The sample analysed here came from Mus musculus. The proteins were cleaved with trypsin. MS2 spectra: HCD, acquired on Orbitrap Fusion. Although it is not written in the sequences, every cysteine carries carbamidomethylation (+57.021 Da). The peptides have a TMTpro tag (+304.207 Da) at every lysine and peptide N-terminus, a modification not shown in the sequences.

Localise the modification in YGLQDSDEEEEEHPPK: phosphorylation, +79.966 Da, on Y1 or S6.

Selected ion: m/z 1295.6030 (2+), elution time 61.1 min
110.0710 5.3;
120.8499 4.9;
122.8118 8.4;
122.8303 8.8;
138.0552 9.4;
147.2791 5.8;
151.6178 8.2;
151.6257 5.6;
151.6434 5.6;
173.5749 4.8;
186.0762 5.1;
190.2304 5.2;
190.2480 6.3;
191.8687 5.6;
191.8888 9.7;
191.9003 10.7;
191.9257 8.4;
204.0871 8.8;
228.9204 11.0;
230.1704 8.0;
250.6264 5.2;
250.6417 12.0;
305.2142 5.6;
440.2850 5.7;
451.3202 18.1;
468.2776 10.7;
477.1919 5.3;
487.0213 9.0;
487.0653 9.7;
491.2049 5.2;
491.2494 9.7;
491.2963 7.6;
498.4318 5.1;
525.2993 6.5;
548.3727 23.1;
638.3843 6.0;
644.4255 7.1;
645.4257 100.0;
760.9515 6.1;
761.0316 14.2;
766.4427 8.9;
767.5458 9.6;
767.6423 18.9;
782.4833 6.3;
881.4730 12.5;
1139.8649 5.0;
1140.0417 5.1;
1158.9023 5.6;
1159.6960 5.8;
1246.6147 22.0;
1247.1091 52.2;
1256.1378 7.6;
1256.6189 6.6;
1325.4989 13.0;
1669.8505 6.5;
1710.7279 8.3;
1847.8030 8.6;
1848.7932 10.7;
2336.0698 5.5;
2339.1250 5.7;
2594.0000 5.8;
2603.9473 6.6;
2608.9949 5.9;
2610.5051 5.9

It is on S6, making the peptide YGLQDS[+79.9663]DEEEEEHPPK. The fragment evidence, b1 at 468.2776, b4 at 766.4427 and b5 at 881.4730, agrees with S6 but not with Y1.

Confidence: 0.99
Interpreted peaks: 110.0710: imm. H; 305.2142: intact tag; 440.2850: a1; 451.3202: y1; 468.2776: b1; 525.2993: b2; 548.3727: y2; 638.3843: b3; 645.4257: y3; 766.4427: b4; 782.4833: y4; 881.4730: b5; 1246.6147: precursor-H3PO4++; 1247.1091: precursor-H3PO4++ 13C; 1710.7279: b12-H3PO4; 1847.8030: b13-H3PO4; 1848.7932: b13-H3PO4 13C